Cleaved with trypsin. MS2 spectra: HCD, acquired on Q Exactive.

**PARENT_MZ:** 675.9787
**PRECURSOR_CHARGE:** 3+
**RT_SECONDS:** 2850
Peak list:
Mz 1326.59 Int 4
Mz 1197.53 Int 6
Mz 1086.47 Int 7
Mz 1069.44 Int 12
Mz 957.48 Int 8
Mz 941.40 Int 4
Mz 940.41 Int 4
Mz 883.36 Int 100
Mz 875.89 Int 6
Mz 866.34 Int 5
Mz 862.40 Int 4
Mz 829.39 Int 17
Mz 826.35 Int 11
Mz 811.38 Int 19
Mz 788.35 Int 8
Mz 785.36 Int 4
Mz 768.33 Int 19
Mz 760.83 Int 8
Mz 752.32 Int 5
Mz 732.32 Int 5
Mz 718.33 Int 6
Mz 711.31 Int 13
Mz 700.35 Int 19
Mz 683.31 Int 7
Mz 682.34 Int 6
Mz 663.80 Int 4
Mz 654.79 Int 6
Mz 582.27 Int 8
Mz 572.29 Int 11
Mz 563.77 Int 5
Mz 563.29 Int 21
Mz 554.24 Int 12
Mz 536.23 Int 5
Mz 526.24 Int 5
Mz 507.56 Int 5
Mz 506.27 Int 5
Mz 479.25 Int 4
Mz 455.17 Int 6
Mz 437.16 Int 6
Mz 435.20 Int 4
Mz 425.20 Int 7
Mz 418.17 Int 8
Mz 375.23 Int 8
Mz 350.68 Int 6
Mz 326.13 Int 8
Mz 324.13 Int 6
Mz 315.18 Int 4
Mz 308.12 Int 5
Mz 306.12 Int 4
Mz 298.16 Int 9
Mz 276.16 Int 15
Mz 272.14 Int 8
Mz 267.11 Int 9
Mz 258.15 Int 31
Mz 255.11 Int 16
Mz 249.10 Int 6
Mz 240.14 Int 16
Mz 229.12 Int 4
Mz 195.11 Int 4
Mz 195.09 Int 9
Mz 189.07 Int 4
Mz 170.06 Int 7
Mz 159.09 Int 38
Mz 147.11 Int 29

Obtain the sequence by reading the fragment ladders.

Precursor at m/z 675.9787 and 3+, hence neutral mass 2024.914 Da.

Here is the y series, read from the C-terminus and starting from water plus a proton (19.018):
y1 147.11: +128.09 = K
y2 276.16: +129.05 = E
y3 375.23: +99.07 = V
y4 506.27: +131.04 = M
y5 563.29: +57.02 = G
y6 700.35: +137.06 = H
y7 829.39: +129.04 = E
y8 957.48: +128.09 = K
From the last y ion to the whole peptide (MH+): 1068.44 = residues not identified by this step

Reading from the N-terminal end, the b series starts at a proton (1.007):
b2 272.14: +271.13 = maybe D + R; order not shown
b3 435.20: +163.06 = Y
b4 582.27: +147.07 = F
b5 711.31: +129.04 = E
b6 768.33: +57.02 = G
b7 883.36: +115.03 = D
b8 1069.44: +186.08 = W
b9 1197.53: +128.09 = K
b10 1326.59: +129.06 = E

These singly charged ions give only part of the sequence: <271.13>YFEGDWKEHGMVEK.

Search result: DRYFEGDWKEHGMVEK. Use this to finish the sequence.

- DR: calculated 271.128, observed 271.13
The peptide's calculated mass is 2024.905 Da.

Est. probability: 99%
Explained peaks: 883.36 -> b7 | 159.09 -> immonium W | 258.15 -> y2-H2O | 147.11 -> y1 | 563.29 -> y5 | 768.33 -> b6 | 811.38 -> y7-H2O | 700.35 -> y6 | 829.39 -> y7 | 255.11 -> b2-NH3 | 276.16 -> y2 | 711.31 -> b5 | 1069.44 -> b8 | 572.29 -> y9(2+) | 826.35 -> b13(2+) | 195.09 -> internal HG | 267.11 -> internal EH | 375.23 -> y3 | 272.14 -> b2 | 760.83 -> b12(2+) | 582.27 -> b4 | 326.13 -> internal HGM | 418.17 -> b3-NH3 | 957.48 -> y8 | 425.20 -> internal HGMV | 324.13 -> internal EHG | 682.34 -> y6-H2O | 654.79 -> b10-H2O(2+) | 1197.53 -> b9 | 249.10 -> internal EH-H2O | 350.68 -> y6(2+) | 455.17 -> internal EHGM | 875.89 -> b14(2+) | 752.32 -> b12-NH3(2+) | 506.27 -> y4 | 563.77 -> y9-NH3(2+) | 866.34 -> b7-NH3 | 732.32 -> b11(2+) | 479.25 -> y8(2+) | 663.80 -> b10(2+) | 229.12 -> internal VE | 306.12 -> internal EHG-H2O | 315.18 -> internal WK | 1326.59 -> b10 | 189.07 -> internal GM | 435.20 -> b3 | 940.41 -> b15(2+)